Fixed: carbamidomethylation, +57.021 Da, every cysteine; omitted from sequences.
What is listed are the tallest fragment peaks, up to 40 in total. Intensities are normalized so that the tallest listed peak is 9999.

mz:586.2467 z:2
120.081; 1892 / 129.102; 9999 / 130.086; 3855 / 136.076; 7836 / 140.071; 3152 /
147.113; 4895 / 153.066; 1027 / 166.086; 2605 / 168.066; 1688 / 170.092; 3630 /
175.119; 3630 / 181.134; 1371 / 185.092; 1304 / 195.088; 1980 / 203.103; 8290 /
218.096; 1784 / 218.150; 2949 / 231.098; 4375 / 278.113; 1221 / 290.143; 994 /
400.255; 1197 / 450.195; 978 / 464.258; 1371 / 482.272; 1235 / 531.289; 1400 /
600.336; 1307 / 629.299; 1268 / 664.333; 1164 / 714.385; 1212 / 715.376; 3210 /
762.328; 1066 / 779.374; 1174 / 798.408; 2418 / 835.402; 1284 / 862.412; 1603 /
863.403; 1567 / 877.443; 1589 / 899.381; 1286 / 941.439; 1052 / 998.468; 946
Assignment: NMM[+15.9949]TM[+15.9949]QLDR, fairly confident, 85% / NM[+15.9949]MTM[+15.9949]QLDR, doubtful, 5%
The fragments leave the site open.
Formula: C44H78N14O17S3
Calculated mass: 1170.4832 Da
Error: -3.7 ppm
Explained intensity: 14%
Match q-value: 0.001
Neutral mass: 1170.479 Da
Annotation for the leading candidate: 175.119 = y1; 218.096 = a2; 290.143 = y2; 531.289 = y4; 715.376 = y6-CH4SO; 779.374 = y6; 862.412 = y7-CH4SO

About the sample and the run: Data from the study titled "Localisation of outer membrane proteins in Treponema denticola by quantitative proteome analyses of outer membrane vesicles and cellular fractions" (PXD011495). Source species: Treponema denticola ATCC 35405. Recorded for this sample: strain: ATCC 35405. Digestion: trypsin. Instrument of acquisition: Q Exactive.